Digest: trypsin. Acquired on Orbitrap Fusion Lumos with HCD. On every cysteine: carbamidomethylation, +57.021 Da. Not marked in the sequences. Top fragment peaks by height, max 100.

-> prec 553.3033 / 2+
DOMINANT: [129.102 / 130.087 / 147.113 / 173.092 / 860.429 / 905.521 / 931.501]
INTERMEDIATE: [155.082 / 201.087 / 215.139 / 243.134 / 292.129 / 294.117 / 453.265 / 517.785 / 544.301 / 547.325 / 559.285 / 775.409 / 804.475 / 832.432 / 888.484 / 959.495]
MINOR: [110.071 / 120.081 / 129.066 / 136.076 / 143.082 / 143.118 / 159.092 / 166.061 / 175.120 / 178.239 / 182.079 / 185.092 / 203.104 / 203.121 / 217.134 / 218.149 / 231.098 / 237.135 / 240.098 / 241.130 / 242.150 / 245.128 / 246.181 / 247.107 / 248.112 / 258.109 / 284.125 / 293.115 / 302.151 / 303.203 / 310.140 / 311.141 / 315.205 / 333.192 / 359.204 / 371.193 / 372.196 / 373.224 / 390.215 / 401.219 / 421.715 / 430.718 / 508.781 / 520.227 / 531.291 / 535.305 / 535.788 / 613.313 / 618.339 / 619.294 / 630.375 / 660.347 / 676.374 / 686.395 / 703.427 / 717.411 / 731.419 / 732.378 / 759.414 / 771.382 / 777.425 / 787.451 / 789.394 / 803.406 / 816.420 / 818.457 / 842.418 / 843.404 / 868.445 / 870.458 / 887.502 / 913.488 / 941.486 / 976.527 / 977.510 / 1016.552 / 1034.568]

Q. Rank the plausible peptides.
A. AETTRPFGVK
Chance of being right: 99%

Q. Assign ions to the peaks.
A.
- a9, 931.501
- y8, 905.521
- b8, 860.429
- y1, 147.113
- a2, 173.092
- y1-NH3, 130.087
- y1-H2O, 129.102
- b9, 959.495
- b2, 201.087
- y8 2+, 453.265
- y7, 804.475
- b5, 559.285
- y5, 547.325
- a8, 832.432
- y9 2+, 517.785
- p-H2O 2+, 544.301
- a7, 775.409
- y9, 1034.568
- y3, 303.203
- y2, 246.181
- y6, 703.427
- b7, 803.406
- y9-H2O 2+, 508.781
- a5, 531.291
- b8-H2O, 842.418
- int(PFG), 302.151
- y7-NH3, 787.451
- int(TTR), 359.204
- immonium F, 120.081
- y6-NH3, 686.395
- int(TT-H2O), 185.092
- b8 2+, 430.718
- int(PFGV), 401.219
- int(TT), 203.104
- b8-NH3, 843.404
- int(PF), 245.128
- b9-H2O, 941.486
- b3-H2O, 284.125
- b8-H2O 2+, 421.715
- int(ET), 231.098
- int(PF-CO), 217.134
- y9-H2O, 1016.552